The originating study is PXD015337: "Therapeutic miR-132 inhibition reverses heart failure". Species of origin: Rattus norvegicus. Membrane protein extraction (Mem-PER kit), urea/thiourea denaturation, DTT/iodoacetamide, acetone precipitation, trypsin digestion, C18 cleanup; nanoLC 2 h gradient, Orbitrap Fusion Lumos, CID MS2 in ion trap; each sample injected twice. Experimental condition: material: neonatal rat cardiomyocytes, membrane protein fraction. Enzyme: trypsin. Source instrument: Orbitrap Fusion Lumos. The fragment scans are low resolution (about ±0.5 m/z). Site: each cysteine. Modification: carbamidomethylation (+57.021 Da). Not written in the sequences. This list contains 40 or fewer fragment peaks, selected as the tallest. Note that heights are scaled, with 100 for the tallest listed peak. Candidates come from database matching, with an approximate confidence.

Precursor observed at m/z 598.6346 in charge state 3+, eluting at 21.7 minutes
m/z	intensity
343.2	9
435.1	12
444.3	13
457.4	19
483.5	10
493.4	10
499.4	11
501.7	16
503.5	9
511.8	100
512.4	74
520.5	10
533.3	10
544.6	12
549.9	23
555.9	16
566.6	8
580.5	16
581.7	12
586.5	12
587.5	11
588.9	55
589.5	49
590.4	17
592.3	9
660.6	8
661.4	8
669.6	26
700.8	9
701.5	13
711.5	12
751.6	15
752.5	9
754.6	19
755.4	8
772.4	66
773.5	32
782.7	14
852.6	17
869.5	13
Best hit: GGREESGVPGPNSLPANR (0.90)
Bonds covered: 3 of 17
Protein: Equilibrative nucleoside transporter 1 (Slc29a1, O54698)
Taxon: Rattus norvegicus
Neutral mass: 1792.882 Da
Interpreted peaks: 343.2 y3-NH3; 435.1 y8++ or b9++; 457.4 y4; 511.8 y10++; 660.6 b14-H2O++; 669.6 b14++; 772.4 b8; 773.5 b8 M+1; 869.5 b9